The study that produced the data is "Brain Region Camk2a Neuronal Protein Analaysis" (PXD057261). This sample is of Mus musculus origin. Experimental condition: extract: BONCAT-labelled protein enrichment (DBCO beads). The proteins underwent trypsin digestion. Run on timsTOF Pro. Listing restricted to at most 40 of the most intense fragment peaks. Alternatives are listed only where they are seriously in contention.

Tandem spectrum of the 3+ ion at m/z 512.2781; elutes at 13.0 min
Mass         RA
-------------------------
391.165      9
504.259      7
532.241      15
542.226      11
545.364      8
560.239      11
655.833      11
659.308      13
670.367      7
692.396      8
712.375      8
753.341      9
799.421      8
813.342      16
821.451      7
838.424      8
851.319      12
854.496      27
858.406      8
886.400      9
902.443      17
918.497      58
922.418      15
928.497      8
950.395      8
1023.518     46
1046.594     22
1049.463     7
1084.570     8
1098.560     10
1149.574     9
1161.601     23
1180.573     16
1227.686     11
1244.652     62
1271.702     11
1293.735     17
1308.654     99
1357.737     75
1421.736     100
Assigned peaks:
* 391.165 = int M[Oxidation]DK
* 545.364 = y5
* 560.239 = int PEM[Oxidation]SV
* 659.308 = int PEM[Oxidation]SVV
* 692.396 = y6
* 821.451 = y7
* 854.496 = y8-CH4SO
* 918.497 = y8
* 1046.594 = y9
* 1161.601 = y10
* 1244.652 = y11-CH4SO
* 1308.654 = y11
* 1357.737 = y12-CH4SO
* 1421.736 = y12
Best hit: ILM[Oxidation]DKPEM[Oxidation]SVVLK
P(correct): 0.99
PTMs: oxidation on M3 and oxidation on M8
Molecular formula: C67H119N15O21S2
Explained intensity: 63%
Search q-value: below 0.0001
Source protein: Puromycin-sensitive aminopeptidase (Npepps, Q11011)
Species: Mus musculus
Order not fixed by the main ion series: S9-K13